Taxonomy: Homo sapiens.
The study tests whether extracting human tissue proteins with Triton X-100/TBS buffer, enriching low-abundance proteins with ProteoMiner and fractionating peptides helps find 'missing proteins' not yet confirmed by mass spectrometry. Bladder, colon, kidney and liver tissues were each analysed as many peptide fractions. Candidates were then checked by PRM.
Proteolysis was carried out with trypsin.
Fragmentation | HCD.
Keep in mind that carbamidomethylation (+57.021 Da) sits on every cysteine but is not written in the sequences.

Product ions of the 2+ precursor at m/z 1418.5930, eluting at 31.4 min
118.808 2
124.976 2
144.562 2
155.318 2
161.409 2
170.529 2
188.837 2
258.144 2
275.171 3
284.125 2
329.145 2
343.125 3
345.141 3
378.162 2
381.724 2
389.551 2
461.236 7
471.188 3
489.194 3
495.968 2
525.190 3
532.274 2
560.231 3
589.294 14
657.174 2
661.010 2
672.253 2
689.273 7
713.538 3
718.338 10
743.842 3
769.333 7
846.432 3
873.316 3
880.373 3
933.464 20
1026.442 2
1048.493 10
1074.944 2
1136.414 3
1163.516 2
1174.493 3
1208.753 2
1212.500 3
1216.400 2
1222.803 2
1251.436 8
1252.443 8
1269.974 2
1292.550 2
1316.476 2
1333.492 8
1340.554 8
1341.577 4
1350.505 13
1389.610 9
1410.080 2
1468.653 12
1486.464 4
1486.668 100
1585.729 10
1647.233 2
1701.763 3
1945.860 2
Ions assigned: y(2)-NH3 258.144 | y(2) 275.171 | internal EQA 329.145 | b(4)-H2O 343.125 | internal SEQ 345.141 | y(4) 461.236 | b(5)-H2O 471.188 | b(5) 489.194 | y(5) 532.274 | b(6) 560.231 | y(6) 589.294 | b(7)-NH3 672.253 | b(7) 689.273 | y(7) 718.338 | y(14)(2+) 743.842 | y(8) 846.432 | b(9)-H2O 873.316 | y(9) 933.464 | y(10) 1048.493 | b(11) 1136.414 | y(11) 1163.516 | y(22)(2+) 1174.493 | b(12) 1251.436 | b(12) 13C 1252.443 | y(12) 1292.550 | b(13)-NH3 1333.492 | b(13) 1350.505 | y(13) 1389.610 | precursor-NH3(2+) 1410.080 | y(14)-H2O 1468.653 | y(14) 1486.668 | y(15) 1585.729 | y(18) 1945.860
Suggested sequence: GSSEQAESDNMDVPPEDDSKEGAGEQK 99%
Chemical formula: C111H174N32O53S
Calculated monoisotopic mass: 2835.1625 Da
Bond coverage: 18 of 26
From protein: Interleukin enhancer-binding factor 3 (ILF3, Q12906)
Residues: 55-81
Taxon: Homo sapiens